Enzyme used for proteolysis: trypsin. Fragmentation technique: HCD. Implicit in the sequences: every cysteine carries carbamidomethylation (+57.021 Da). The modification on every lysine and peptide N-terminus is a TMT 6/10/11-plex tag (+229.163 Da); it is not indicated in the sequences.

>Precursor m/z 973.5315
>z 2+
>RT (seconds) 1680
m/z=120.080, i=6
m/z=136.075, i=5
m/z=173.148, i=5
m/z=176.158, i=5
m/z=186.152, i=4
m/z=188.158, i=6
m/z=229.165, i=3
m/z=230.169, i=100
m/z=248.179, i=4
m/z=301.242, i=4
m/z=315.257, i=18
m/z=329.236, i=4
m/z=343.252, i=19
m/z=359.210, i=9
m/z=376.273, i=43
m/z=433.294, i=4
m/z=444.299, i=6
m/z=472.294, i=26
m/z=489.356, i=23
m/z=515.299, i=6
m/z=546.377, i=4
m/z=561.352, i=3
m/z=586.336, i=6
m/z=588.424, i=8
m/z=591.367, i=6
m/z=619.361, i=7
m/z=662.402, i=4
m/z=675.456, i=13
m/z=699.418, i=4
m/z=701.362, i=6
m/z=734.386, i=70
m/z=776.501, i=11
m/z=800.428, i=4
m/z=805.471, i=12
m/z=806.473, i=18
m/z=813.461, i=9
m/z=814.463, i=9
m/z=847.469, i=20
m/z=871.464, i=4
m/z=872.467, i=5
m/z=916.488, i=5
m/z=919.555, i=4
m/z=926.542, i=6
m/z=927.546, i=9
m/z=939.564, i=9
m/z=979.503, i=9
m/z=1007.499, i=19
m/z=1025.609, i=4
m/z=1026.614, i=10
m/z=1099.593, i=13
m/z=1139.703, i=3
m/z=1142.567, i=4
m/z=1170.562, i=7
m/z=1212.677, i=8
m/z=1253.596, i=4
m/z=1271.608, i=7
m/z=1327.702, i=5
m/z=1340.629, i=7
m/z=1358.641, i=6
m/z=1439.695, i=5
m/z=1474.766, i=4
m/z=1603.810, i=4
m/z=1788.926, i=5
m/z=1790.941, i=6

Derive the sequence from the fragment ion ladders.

The neutral mass of the precursor (m/z 973.5315, 2+) is 1945.048 Da.

The y series goes from the C-terminus, and its starting value is water plus a proton (19.018):
y1 376.273: +357.255 = K(+229.16)
y2 489.356: +113.083 = L/I
y3 588.424: +99.068 = V
y4 675.456: +87.032 = S
y5 776.501: +101.045 = T
y6 939.564: +163.063 = Y
y7 1099.593: +160.029 = C(+57.02)
y8 1212.677: +113.084 = L/I
y9 1327.702: +115.025 = D
y10 1474.766: +147.064 = F
y11 1603.810: +129.044 = E
Last y ion to MH+: 342.25 = L/I with the terminal +229.16

Start at 1.007 (a proton) and follow the b series from the N-terminus:
b1 343.252: +342.245 = L/I with the terminal +229.16
b2 472.294: +129.042 = E
b3 619.361: +147.067 = F
b4 734.386: +115.025 = D
b5 847.469: +113.083 = L/I
b6 1007.499: +160.030 = C(+57.02)
b7 1170.562: +163.063 = Y
b8 1271.608: +101.046 = T
b9 1358.641: +87.033 = S
Going from the last b ion to the whole peptide (MH+ minus water): 569.40 = a stretch of undetermined residues

The matched peptide reads IEFDICYTSVLK and has a calculated mass of 1945.064 Da. Note that the steps do not separate L from I.

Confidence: near certain, 99%
Peak identities: 120.080 F immonium, 136.075 Y immonium, 230.169 tag ion, 315.257 a1, 343.252 b1, 376.273 y1, 444.299 a2, 472.294 b2, 489.356 y2, 588.424 y3, 591.367 a3, 619.361 b3, 675.456 y4, 734.386 b4, 776.501 y5, 847.469 b5, 939.564 y6, 979.503 a6, 1007.499 b6, 1099.593 y7, 1142.567 a7, 1170.562 b7, 1212.677 y8, 1253.596 b8-H2O, 1271.608 b8, 1327.702 y9, 1340.629 b9-H2O, 1358.641 b9, 1439.695 b10-H2O, 1474.766 y10, 1603.810 y11